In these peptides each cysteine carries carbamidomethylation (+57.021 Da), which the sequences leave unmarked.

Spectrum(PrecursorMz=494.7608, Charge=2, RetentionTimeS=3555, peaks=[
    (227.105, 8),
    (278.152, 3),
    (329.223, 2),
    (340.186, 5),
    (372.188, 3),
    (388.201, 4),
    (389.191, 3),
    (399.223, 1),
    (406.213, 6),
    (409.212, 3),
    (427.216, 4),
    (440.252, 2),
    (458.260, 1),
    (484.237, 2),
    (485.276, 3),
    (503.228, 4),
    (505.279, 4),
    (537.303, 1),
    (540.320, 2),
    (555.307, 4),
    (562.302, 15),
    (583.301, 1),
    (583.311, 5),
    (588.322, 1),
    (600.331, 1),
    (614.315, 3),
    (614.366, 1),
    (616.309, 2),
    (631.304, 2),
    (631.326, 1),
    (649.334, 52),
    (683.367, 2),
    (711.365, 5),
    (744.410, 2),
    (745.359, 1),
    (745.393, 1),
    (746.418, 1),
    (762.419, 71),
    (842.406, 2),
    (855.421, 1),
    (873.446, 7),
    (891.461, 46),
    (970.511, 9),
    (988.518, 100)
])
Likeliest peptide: PELSGVQMK
Probability correct: 99%
Next best: -
Mods: none; Formula: C42H73N11O14S; Monoisotopic mass: 987.5059 Da; Error: +1.1 ppm; Matched intensity: 89%; Bonds covered: 8 of 8; From protein: Capsid and scaffold protein (A0A6M4B771); Protein positions: 300-308; Specificity: one end was not made by the enzyme
Matched peaks: 278.152 -> y2, 406.213 -> y3, 505.279 -> y4, 562.302 -> y5, 649.334 -> y6, 762.419 -> y7, 891.461 -> y8, 227.105 -> b2, 340.186 -> b3, 427.216 -> b4, 484.237 -> b5, 583.311 -> b6, 711.365 -> b7, 842.406 -> b8, 388.201 -> y3-H2O, 389.191 -> y3-NH3, 631.326 -> y6-H2O, 744.410 -> y7-H2O, 745.393 -> y7-NH3, 873.446 -> y8-H2O, 409.212 -> b4-H2O, 399.223 -> a4, 683.367 -> a7, 988.518 -> precursor, 372.188 -> internal SGVQ

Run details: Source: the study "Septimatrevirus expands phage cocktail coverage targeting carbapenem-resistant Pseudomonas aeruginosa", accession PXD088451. Peptides were produced with trypsin as the protease. Instrument for these spectra: timsTOF HT.